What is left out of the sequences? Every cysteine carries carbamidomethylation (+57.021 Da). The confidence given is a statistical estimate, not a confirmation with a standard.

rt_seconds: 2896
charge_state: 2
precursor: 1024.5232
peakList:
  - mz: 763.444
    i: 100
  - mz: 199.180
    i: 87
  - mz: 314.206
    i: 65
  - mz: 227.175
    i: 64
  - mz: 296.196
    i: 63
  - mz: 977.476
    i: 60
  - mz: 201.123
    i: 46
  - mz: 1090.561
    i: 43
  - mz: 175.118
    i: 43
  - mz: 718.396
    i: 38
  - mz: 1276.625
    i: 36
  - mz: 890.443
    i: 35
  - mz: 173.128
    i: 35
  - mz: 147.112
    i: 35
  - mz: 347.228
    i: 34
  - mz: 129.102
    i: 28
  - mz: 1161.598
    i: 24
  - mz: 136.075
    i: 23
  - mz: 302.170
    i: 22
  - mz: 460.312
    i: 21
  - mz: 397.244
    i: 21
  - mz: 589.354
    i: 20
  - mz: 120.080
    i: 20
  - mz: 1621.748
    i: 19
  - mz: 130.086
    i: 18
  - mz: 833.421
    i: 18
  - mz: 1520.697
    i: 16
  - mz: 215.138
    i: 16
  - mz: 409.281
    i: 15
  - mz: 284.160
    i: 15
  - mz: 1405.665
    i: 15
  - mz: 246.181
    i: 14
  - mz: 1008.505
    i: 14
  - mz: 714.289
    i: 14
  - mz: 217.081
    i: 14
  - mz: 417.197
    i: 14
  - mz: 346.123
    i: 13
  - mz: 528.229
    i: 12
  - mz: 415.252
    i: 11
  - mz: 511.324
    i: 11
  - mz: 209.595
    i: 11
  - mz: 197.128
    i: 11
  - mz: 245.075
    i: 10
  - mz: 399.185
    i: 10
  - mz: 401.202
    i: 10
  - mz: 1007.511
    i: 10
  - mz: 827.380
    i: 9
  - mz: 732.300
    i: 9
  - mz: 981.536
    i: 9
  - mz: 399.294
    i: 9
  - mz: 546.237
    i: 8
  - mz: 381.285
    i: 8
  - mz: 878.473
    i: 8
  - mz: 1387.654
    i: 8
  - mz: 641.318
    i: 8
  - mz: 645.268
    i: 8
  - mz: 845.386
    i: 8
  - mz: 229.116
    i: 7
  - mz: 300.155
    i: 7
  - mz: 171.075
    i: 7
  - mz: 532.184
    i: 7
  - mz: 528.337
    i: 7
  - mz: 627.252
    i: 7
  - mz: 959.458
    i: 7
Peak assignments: 147.112: y1, 246.181: y2, 347.228: y3, 460.312: y4, 589.354: y5, 718.396: y6, 833.421: y7, 890.443: y8, 977.476: y9, 1090.561: y10, 1161.598: y11, 1276.625: y12, 1405.665: y13, 1520.697: y14, 1621.748: y15, 227.175: b2, 314.206: b3, 528.337: b5, 129.102: y1-H2O, 130.086: y1-NH3, 959.458: y9-H2O, 1387.654: y13-H2O, 296.196: b3-H2O, 409.281: b4-H2O, 199.180: a2, 173.128: internal-IS-CO, 197.128: internal-LT-H2O, 201.123: internal-IS, 215.138: internal-LT, 217.081: internal-TD, 245.075: internal-DE, 284.160: internal-SLT-H2O, 300.155: internal-N[Deamidated]AL, 302.170: internal-SLT, 346.123: internal-TDE, 415.252: internal-ISLT, 417.197: internal-SLTD
Best hit: LISLTDEN[Deamidated]ALSGN[Deamidated]EELTVK [high]
Modified residues: deamidation on N8 and deamidation on N13
Monoisotopic mass: 2047.0209 Da
Mass error: +5.4 ppm
Bonds covered: 17 of 18
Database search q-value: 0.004
Organism: Homo sapiens
Precursor neutral mass: 2047.032 Da
Order not fixed by the main ion series: none

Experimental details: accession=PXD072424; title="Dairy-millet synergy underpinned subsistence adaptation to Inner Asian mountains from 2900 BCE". Origin (species): Homo sapiens. The sample: material: dental calculus; extract: EDTA demineralization, FASP tryptic digest. Enzyme used for proteolysis: trypsin. The instrument used was Q Exactive HF.